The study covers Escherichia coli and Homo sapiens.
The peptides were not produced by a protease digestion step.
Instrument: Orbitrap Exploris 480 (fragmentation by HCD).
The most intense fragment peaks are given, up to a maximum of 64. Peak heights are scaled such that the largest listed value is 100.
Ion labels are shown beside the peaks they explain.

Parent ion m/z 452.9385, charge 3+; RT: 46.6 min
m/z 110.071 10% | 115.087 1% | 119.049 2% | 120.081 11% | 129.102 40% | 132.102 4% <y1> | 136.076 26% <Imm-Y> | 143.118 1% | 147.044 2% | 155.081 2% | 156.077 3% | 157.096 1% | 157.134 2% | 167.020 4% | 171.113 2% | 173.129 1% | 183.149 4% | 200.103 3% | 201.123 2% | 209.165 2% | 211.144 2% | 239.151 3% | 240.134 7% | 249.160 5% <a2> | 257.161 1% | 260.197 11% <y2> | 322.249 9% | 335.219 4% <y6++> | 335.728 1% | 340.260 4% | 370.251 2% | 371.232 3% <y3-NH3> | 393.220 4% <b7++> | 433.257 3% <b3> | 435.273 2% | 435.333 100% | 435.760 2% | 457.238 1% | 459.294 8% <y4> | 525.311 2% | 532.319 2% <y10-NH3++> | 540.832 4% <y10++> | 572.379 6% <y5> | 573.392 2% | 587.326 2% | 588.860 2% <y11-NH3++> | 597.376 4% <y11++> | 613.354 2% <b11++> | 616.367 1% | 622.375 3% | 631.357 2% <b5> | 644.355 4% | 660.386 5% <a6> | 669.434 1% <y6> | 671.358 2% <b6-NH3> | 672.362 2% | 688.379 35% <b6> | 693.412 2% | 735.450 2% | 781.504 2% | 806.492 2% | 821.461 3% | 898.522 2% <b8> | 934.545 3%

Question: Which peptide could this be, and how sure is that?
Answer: YLRPTGPLAQKL
P(correct): 0.99
Competing matches: none found

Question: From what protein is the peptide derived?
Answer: Ubiquitin-associated and SH3 domain-containing protein B (UBASH3B, Q8TF42, Homo sapiens), residues 93 to 104.

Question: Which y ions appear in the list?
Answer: y1, y2, y4, y5, y6, y10 and y11.

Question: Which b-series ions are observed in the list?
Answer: b3, b5, b6, b7, b8 and b11.